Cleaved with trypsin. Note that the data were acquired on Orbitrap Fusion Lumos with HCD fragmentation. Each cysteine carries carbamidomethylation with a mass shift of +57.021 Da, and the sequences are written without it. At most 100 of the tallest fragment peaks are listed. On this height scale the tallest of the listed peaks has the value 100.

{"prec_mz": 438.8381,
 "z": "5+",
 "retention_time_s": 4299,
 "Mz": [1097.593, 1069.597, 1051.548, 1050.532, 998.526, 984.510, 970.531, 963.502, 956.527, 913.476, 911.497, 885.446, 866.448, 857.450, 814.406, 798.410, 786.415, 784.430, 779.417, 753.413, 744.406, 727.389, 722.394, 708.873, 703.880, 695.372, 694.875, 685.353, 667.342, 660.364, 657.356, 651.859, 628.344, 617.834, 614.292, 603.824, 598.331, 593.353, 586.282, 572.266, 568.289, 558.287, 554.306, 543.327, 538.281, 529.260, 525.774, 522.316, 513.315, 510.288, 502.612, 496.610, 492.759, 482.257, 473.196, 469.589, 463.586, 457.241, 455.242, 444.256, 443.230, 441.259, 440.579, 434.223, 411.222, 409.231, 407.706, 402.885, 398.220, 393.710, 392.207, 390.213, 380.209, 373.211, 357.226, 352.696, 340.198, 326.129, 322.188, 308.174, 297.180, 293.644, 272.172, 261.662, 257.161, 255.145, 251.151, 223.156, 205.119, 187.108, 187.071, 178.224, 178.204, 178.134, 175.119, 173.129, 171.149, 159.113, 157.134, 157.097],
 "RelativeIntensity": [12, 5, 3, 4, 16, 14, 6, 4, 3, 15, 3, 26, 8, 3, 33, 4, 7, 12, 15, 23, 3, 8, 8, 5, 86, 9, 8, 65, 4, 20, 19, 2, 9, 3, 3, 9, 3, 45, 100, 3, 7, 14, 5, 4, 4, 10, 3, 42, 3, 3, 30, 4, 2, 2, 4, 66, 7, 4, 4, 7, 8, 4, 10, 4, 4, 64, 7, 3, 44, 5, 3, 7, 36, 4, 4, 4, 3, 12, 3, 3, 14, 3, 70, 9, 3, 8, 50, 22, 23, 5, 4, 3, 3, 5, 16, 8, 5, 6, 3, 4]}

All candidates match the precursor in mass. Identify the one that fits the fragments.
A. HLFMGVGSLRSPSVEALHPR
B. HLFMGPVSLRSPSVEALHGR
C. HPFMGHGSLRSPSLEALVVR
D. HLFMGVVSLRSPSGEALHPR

D, namely HLFMGVVSLRSPSGEALHPR.

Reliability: 99%
Fragment matches:
157.097: internal-GV
159.113: internal-VS-CO
175.119: y1
187.071: internal-GE
187.108: internal-VS
205.119: y3^2
223.156: a2
251.151: b2
255.145: y2-NH3
261.662: y4^2
272.172: y2
293.644: b5^2
297.180: y5^2
322.188: internal-ALH
352.696: y6-H2O^2
357.226: internal-SLR
380.209: b3-H2O
390.213: y7^2
392.207: y3-NH3
398.220: b3
402.885: y11^3
409.231: y3
440.579: y12^3
444.256: internal-SLRS
469.589: y13^3
482.257: y9^2
502.612: y14^3
522.316: y4
525.774: y10^2
529.260: b4
558.287: a5
586.282: b5
593.353: y5
603.824: y11^2
657.356: a6
660.364: y12^2
667.342: b6-H2O
685.353: b6
694.875: y13-H2O^2
695.372: y13-NH3^2
703.880: y13^2
722.394: y6
744.406: y14-H2O^2
753.413: y14^2
779.417: y7
866.448: y8
963.502: y9
1050.532: y10